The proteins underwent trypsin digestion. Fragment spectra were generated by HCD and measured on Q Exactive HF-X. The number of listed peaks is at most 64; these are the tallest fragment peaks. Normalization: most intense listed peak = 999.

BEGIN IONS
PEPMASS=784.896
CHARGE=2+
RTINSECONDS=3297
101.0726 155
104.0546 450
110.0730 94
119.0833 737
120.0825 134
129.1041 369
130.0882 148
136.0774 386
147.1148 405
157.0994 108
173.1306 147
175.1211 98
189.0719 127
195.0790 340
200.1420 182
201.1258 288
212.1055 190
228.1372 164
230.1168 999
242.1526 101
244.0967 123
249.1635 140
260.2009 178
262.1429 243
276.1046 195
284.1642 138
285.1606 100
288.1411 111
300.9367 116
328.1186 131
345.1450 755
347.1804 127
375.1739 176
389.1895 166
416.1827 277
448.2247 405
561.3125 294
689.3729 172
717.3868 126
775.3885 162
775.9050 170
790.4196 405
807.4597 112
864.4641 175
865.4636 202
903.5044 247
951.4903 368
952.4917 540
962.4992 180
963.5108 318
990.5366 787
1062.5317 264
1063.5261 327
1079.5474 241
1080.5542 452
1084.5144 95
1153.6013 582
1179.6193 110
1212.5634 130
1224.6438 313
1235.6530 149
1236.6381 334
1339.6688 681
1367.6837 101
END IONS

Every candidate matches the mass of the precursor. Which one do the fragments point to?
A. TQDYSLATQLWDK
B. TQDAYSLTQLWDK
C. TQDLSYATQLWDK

Candidate B: TQDAYSLTQLWDK. Matched b and y fragment ions: 10 for A, 14 for B and 10 for C.

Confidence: high, 99%
Ion assignments: [(147.1148, "y1"), (262.1429, "y2"), (448.2247, "y3"), (561.3125, "y4"), (689.3729, "y5"), (790.4196, "y6"), (903.5044, "y7"), (990.5366, "y8"), (1153.6013, "y9"), (1224.6438, "y10"), (1339.6688, "y11"), (230.1168, "b2"), (345.1450, "b3"), (416.1827, "b4"), (129.1041, "y1-H2O"), (130.0882, "y1-NH3"), (212.1055, "b2-H2O"), (328.1186, "b3-NH3"), (173.1306, "internal SL-CO"), (201.1258, "internal SL"), (242.1526, "internal QL"), (244.0967, "internal QD"), (101.0726, "immonium Q"), (136.0774, "immonium Y")]